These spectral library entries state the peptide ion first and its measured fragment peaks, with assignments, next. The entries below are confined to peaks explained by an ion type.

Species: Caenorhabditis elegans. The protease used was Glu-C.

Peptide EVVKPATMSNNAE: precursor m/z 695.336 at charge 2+
1242.608 = 999 (b12)
586.289 = 378 (b11 2+)
1057.552 = 326 (b10)
1161.557 = 209 (y11)
1224.602 = 135 (b12-H2O)
1062.482 = 106 (y10)
517.187 = 99 (y5-NH3)
624.365 = 81 (b6)
926.475 = 68 (b9-NH3)
934.398 = 67 (y9)
520.256 = 65 (b10-H2O 2+)
607.356 = 46 (b6-NH3)
1153.567 = 45 (b11-H2O)
686.333 = 44 (precursor-H2O 2+)
577.767 = 43 (b11-NH3 2+)
943.490 = 39 (b9)
766.298 = 32 (y7)
606.363 = 31 (b6-H2O)
Certainty: confident

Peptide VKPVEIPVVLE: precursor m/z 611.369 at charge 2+
961.611 = 999 (b9)
862.540 = 228 (b8)
666.415 = 187 (b6)
994.582 = 139 (y9)
556.343 = 135 (y5)
537.842 = 87 (b10 2+)
763.481 = 41 (b7)
431.765 = 33 (b8 2+)
669.415 = 32 (y6)
649.387 = 20 (b6-NH3)
1074.686 = 15 (b10)
Certainty: confident